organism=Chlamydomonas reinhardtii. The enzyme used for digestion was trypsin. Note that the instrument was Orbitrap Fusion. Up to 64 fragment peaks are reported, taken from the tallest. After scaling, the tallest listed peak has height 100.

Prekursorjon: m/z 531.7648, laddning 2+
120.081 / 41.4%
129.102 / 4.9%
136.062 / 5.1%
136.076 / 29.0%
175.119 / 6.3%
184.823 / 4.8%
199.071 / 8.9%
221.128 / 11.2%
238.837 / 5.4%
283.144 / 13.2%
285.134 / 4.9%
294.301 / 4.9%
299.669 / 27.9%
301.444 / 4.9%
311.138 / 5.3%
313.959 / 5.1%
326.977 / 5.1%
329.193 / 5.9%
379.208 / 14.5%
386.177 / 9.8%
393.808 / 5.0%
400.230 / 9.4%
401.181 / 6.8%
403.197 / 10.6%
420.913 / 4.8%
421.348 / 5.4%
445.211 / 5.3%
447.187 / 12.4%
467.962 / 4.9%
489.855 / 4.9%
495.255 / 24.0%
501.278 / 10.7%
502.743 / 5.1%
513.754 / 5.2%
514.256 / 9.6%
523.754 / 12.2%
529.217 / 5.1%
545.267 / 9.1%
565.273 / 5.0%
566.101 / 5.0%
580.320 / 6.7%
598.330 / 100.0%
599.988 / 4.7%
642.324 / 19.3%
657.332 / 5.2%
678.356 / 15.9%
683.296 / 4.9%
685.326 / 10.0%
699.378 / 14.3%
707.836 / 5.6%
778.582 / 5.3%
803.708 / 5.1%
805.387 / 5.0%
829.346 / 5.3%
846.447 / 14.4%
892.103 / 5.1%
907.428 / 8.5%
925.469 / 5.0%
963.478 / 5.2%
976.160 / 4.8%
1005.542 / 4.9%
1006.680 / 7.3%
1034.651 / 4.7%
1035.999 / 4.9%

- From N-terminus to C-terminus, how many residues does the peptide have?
  10 residues.

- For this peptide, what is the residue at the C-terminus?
  Arginine (R).

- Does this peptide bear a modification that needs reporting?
  No, nothing to report.

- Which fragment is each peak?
  175.119 y1 +R
329.193 y3 +GP
400.230 y4 +A
501.278 y5 +T
598.330 y6 +P
299.669 y6^2
699.378 y7 +T
846.447 y8 +F
580.320 y6-H2O
199.071 b2-H2O
447.187 b4-H2O
120.081 immonium F

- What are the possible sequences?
  ESFTPTAGPR (prob. 99%)